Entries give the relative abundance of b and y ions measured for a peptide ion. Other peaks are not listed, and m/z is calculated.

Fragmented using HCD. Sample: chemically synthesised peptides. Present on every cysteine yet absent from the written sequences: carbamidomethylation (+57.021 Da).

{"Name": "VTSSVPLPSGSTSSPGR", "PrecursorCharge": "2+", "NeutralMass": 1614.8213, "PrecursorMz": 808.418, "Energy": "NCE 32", "m_z": [175.119, 201.123, 232.140, 288.155, 329.193, 375.187, 416.225, 466.725, 474.256, 503.257, 523.267, 571.794, 604.305, 621.328, 691.337, 748.358, 835.390, 932.443, 1045.527, 1113.579, 1142.580, 1241.648, 1328.680, 1415.713], "I": [1.2, 9.3, 0.2, 0.6, 4.8, 7.4, 1.1, 17.2, 3.3, 1.0, 1.3, 3.6, 1.3, 1.8, 0.7, 2.6, 2.7, 33.5, 3.1, 0.5, 100.0, 1.7, 1.1, 1.5], "assignment": ["y1", "b2", "y2", "b3", "y3", "b4", "y4", "y10++", "b5", "y5", "y11++", "y12++", "y6", "y13++", "y7", "y8", "y9", "y10", "y11", "b12", "y12", "y13", "y14", "y15"]}

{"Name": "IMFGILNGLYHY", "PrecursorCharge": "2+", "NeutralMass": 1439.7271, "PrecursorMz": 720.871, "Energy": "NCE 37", "m_z": [182.081, 245.132, 319.140, 449.222, 482.203, 595.287, 652.309, 766.352, 879.436, 1049.542, 1196.610], "I": [28.8, 34.6, 100.0, 13.8, 30.1, 9.4, 25.4, 26.7, 33.2, 25.2, 20.7], "assignment": ["y1", "b2", "y2", "b4", "y3", "y4", "y5", "y6", "y7", "y9", "y10"]}

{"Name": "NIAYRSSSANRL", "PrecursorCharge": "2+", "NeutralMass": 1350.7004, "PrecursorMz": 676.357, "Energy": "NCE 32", "m_z": [228.134, 299.171, 402.246, 527.275, 560.315, 562.794, 610.810, 618.336, 619.336, 647.347, 734.379, 792.400, 879.432, 950.469, 1064.512], "I": [77.5, 36.1, 5.4, 4.7, 10.1, 13.6, 100.0, 18.5, 12.3, 23.3, 56.6, 5.9, 6.4, 22.3, 22.7], "assignment": ["b2", "b3", "y3", "y9++", "y5", "y10++", "b11++", "b5", "y11++", "y6", "y7", "b7", "b8", "b9", "b10"]}

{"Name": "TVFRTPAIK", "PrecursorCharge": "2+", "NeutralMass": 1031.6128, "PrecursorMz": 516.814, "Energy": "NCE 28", "m_z": [147.113, 201.123, 260.197, 303.174, 331.234, 351.700, 387.219, 416.756, 428.287, 443.761, 466.290, 504.293, 529.334, 605.341, 685.436, 773.430, 832.504, 886.515, 931.572], "I": [71.6, 20.5, 21.4, 1.1, 1.7, 2.6, 9.1, 9.1, 5.3, 1.6, 8.3, 5.2, 2.8, 8.0, 4.7, 100.0, 47.4, 89.7, 2.3], "assignment": ["y1", "b2", "y2", "b5++", "y3", "b6++", "b7++", "y7++", "y4", "b8++", "y8++", "b4", "y5", "b5", "y6", "b7", "y7", "b8", "y8"]}

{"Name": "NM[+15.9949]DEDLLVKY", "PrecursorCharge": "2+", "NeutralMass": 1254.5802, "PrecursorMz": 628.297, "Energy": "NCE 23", "m_z": [182.081, 262.086, 310.176, 377.113, 409.245, 506.155, 522.329, 537.760, 571.276, 621.182, 635.413, 734.266, 750.440, 847.350, 879.482, 946.419, 994.509, 1074.514, 1141.545], "I": [20.1, 37.3, 100.0, 8.1, 28.4, 6.8, 15.4, 12.3, 24.4, 7.2, 5.8, 11.1, 10.7, 25.5, 13.8, 61.9, 65.3, 4.8, 2.6], "assignment": ["y1", "b2", "y2", "b3", "y3", "b4", "y4", "b9++", "y9++", "b5", "y5", "b6", "y6", "b7", "y7", "b8", "y8", "b9", "y9"]}

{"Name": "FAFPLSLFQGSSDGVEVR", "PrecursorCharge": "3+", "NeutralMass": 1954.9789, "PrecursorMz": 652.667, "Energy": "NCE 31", "m_z": [175.119, 219.113, 274.187, 403.230, 502.298, 559.320, 674.347, 761.379, 795.910, 848.411, 905.432, 923.503, 1033.491, 1180.559], "I": [16.6, 55.4, 19.7, 23.5, 8.4, 62.5, 29.4, 49.1, 17.8, 25.6, 100.0, 8.7, 26.7, 20.8], "assignment": ["y1", "b2", "y2", "y3", "y4", "y5", "y6", "y7", "y15++", "y8", "y9", "b8", "y10", "y11"]}

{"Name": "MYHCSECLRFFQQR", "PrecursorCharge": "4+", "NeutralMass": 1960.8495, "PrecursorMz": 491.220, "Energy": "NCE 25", "m_z": [175.119, 216.589, 295.111, 296.604, 303.178, 340.120, 385.534, 404.641, 428.549, 431.236, 432.170, 441.241, 457.559, 484.657, 497.783, 510.903, 556.589, 577.798, 578.305, 592.201, 610.944, 619.249, 642.319, 679.233, 685.835, 692.783, 725.373, 765.851, 808.275, 834.380, 968.306], "I": [1.7, 0.8, 0.6, 0.7, 4.1, 1.4, 1.9, 3.4, 0.4, 3.3, 3.1, 4.5, 0.8, 0.9, 16.4, 4.6, 23.2, 47.0, 29.6, 0.7, 100.0, 1.6, 12.9, 2.2, 10.7, 2.3, 0.9, 25.5, 2.0, 0.6, 0.3], "assignment": ["y1", "b3++", "b2", "b4++", "y2", "b5++", "y8+++", "b6++", "y9+++", "y3", "b3", "y6++", "y10+++", "b7++", "y7++", "y11+++", "y12+++", "y8++", "y4", "b4", "y13+++", "b9++", "y9++", "b5", "y10++", "b10++", "y5", "y11++", "b6", "y12++", "b7"]}

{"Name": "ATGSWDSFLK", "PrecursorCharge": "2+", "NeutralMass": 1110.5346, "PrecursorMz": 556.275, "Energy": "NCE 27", "m_z": [147.113, 173.092, 230.114, 260.197, 317.146, 398.205, 407.265, 441.721, 470.232, 494.297, 503.225, 520.756, 609.324, 618.252, 705.284, 795.404, 852.352, 882.436, 939.457, 965.436, 1040.505], "I": [11.6, 52.0, 0.9, 5.8, 6.4, 5.6, 3.5, 4.5, 3.1, 11.5, 1.2, 21.5, 22.1, 0.7, 0.2, 27.6, 0.5, 17.6, 100.0, 0.8, 5.3], "assignment": ["y1", "b2", "b3", "y2", "b4", "y6++", "y3", "y7++", "y8++", "y4", "b5", "y9++", "y5", "b6", "b7", "y6", "b8", "y7", "y8", "b9", "y9"]}

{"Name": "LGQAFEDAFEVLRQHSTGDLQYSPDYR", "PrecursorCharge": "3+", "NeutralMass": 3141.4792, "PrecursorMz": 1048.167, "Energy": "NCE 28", "m_z": [171.113, 175.119, 299.171, 338.182, 370.208, 517.277, 550.262, 637.294, 646.320, 761.346, 769.847, 800.357, 832.384, 871.436, 911.927, 914.952, 928.416, 965.476, 968.469, 1018.003, 1041.500, 1051.500, 1082.525, 1108.043, 1156.059, 1172.072, 1191.577, 1207.563, 1213.548, 1249.091, 1253.604, 1297.120, 1313.612, 1314.596, 1387.146, 1401.628, 1403.159, 1422.665, 1476.748, 1515.205, 1538.687, 1604.807], "I": [5.9, 5.9, 38.5, 100.0, 18.7, 4.6, 7.6, 9.2, 2.7, 4.6, 3.2, 9.4, 2.6, 2.9, 10.9, 3.7, 6.6, 1.6, 8.8, 11.2, 27.2, 7.9, 13.4, 1.9, 17.7, 4.7, 29.0, 1.6, 6.4, 27.8, 2.3, 2.5, 38.6, 40.8, 44.3, 10.6, 6.3, 31.2, 1.9, 2.3, 2.6, 2.1], "assignment": ["b2", "y1", "b3", "y2", "b4", "b5", "y4", "y5", "b6", "b7", "y13++", "y6", "b8", "b15++", "y15++", "b16++", "y7", "b17++", "y16++", "y17++", "y8", "b19++", "y18++", "b20++", "y19++", "b21++", "y20++", "b11", "y10", "y21++", "b22++", "b23++", "y22++", "y11", "y23++", "y12", "b25++", "y24++", "b13", "y26++", "y13", "b14"]}